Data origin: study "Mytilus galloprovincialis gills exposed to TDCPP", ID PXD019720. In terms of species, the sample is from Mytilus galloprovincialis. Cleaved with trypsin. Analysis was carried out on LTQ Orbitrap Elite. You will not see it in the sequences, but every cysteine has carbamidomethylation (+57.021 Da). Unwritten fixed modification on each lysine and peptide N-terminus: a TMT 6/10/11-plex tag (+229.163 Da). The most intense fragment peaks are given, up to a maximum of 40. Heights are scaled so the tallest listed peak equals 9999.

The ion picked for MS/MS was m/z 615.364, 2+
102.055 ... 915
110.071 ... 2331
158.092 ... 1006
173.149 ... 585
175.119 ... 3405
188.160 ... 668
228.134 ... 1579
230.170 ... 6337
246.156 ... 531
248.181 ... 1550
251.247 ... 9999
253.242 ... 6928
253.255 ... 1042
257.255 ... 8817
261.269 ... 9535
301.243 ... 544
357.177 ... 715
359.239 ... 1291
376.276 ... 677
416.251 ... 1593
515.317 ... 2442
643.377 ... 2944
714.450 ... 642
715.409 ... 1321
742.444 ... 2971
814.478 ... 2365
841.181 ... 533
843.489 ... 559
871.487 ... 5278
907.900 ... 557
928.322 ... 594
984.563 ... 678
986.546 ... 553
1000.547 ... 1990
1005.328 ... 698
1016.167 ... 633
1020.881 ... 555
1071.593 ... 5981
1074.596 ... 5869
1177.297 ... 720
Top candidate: WVQVELAR
Posterior probability: 99%
Other possibilities: none found
Theoretical neutral mass: 1228.7131 Da
Explained intensity: 36%
Bond coverage: 7 of 7
Protein: Anoctamin (MGAL_10B083711, A0A8B6EG45)
Residues: 612-619
Organism: Mytilus galloprovincialis
Peak labels:
102.055 ... 915 <imm(E)>
110.071 ... 2331 <none>
158.092 ... 1006 <y1-NH3>
173.149 ... 585 <none>
175.119 ... 3405 <y1>
188.160 ... 668 <none>
228.134 ... 1579 <none>
230.170 ... 6337 <cleaved tag>
246.156 ... 531 <y2>
248.181 ... 1550 <none>
251.247 ... 9999 <none>
253.242 ... 6928 <none>
253.255 ... 1042 <none>
257.255 ... 8817 <none>
261.269 ... 9535 <none>
301.243 ... 544 <none>
357.177 ... 715 <int QVE>
359.239 ... 1291 <y3>
376.276 ... 677 <none>
416.251 ... 1593 <b1>
515.317 ... 2442 <b2>
643.377 ... 2944 <b3>
714.450 ... 642 <a4>
715.409 ... 1321 <y6>
742.444 ... 2971 <b4>
814.478 ... 2365 <y7>
841.181 ... 533 <none>
843.489 ... 559 <a5>
871.487 ... 5278 <b5>
907.900 ... 557 <none>
928.322 ... 594 <none>
984.563 ... 678 <b6>
986.546 ... 553 <none>
1000.547 ... 1990 <none>
1005.328 ... 698 <none>
1016.167 ... 633 <none>
1020.881 ... 555 <none>
1071.593 ... 5981 <none>
1074.596 ... 5869 <none>
1177.297 ... 720 <none>